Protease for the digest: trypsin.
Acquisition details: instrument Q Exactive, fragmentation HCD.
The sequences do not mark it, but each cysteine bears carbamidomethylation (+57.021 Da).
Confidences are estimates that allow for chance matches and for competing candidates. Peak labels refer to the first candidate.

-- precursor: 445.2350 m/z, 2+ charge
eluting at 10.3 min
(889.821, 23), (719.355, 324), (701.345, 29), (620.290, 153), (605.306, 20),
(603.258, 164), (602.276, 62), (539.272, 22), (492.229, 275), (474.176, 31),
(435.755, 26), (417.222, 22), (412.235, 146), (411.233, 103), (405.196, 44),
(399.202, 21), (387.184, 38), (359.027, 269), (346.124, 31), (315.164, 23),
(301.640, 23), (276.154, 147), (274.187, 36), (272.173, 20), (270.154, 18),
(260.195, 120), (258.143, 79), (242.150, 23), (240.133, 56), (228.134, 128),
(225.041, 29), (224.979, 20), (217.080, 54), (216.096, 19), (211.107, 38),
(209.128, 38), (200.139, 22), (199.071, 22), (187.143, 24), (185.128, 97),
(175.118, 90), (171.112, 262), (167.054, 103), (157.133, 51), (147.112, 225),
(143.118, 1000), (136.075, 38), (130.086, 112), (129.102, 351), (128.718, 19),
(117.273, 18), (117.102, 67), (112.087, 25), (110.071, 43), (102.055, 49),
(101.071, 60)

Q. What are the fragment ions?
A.
147.112 → y1
276.154 → y2
405.196 → y3
492.229 → y4
620.290 → y5
719.355 → y6
171.112 → b2
129.102 → y1-18
130.086 → y1-17
258.143 → y2-18
387.184 → y3-18
602.276 → y5-18
603.258 → y5-17
301.640 → y5-18(2+)
701.345 → y6-18
143.118 → a2
199.071 → internal SE-18
200.139 → internal VQ-28
216.096 → internal QS
217.080 → internal SE
228.134 → internal VQ
315.164 → internal VQS
346.124 → internal SEE
101.071 → Imm-Q
102.055 → Imm-E

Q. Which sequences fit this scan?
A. GIVQSEEK [0.99]

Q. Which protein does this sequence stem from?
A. Exocyst complex component 4 (EXOC4, Q96A65), residues 625 to 632.

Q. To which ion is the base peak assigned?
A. m/z 143.118 is labelled a2, which refers to the first 2 residues (GI), charge 1+, minus CO.